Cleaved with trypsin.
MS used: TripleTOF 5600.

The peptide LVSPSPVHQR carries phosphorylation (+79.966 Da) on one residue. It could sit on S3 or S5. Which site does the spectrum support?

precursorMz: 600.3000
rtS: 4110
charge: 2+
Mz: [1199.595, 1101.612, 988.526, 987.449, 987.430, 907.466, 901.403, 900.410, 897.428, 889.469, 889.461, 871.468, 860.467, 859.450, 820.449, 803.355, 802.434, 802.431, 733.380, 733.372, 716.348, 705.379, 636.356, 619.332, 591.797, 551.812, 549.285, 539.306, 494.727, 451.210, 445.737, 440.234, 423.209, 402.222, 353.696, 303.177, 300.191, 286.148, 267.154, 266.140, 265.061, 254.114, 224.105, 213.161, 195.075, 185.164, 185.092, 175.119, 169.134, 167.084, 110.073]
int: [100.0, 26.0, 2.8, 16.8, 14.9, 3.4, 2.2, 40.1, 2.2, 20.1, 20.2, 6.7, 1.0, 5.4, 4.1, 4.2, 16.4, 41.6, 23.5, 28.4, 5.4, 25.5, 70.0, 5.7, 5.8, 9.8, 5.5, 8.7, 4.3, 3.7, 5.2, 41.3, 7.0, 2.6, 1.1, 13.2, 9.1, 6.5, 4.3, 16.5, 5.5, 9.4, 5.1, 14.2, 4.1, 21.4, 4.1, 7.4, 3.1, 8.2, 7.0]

Judged by b3 at 300.191, y6 at 803.355 and y7 at 900.410, the fit is to S5 and not to S3. The site is S5, and the peptide is written LVSPS(ph)PVHQR.

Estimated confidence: very strong
Identified fragments:
* 110.073 = H immonium
* 167.084 = int. SP-H2O
* 175.119 = y1
* 185.092 = int. SP
* 185.164 = a2
* 213.161 = b2
* 265.061 = int. PS(ph)
* 286.148 = y2-NH3
* 300.191 = b3
* 303.177 = y2
* 423.209 = y3-NH3
* 440.234 = y3
* 539.306 = y4
* 591.797 = precursor-NH3++
* 619.332 = y5-NH3
* 636.356 = y5
* 705.379 = y6-H3PO4
* 802.431 = y7-H3PO4
* 803.355 = y6
* 889.461 = y8-H3PO4
* 897.428 = b8
* 900.410 = y7
* 987.449 = y8
* 988.526 = y9-H3PO4
* 1199.595 = precursor